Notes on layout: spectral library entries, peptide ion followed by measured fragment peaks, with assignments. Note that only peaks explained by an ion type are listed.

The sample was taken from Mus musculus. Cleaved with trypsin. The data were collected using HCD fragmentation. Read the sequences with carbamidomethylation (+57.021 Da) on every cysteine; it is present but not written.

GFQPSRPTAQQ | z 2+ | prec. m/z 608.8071
84.045 267 Q-NH3 immonium
101.071 543 Q immonium
120.081 212 F immonium
130.050 135 y1-NH3
147.076 232 y1
177.102 546 a2
205.097 271 b2
257.124 55 y2-H2O
258.108 80 y2-NH3
270.145 69 PTA internal
305.160 35 a3
333.155 102 b3
341.191 39 PSR internal
398.204 29 PTAQ internal
434.218 38 y8-NH3++
442.729 30 y8++
497.758 222 y9-H2O++
544.275 68 y5
673.337 49 b6
787.405 34 y7
866.449 37 y8-H2O
867.435 96 y8-NH3
884.458 999 y8
914.487 41 a9
942.467 33 b9
1012.514 32 y9
1070.533 37 b10
Assignment confidence: secure, 99%

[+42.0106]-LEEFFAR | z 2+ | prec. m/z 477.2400
86.097 314 L/I immonium
102.056 40 E immonium
120.081 214 F immonium
128.107 999 a1
156.102 24 b1
158.093 29 y1-NH3
175.119 144 y1
191.119 17 FA-CO internal
219.115 16 FA internal
229.131 35 y2-NH3
257.149 200 a2
267.135 30 b2-H2O
277.119 15 EF internal
285.145 95 b2
376.198 48 y3-NH3
393.223 88 y3
414.190 22 b3
540.293 166 y4
651.319 19 y5-H2O
669.336 211 y5
780.363 28 y6-H2O
798.381 102 y6
Assignment confidence: probable, 90%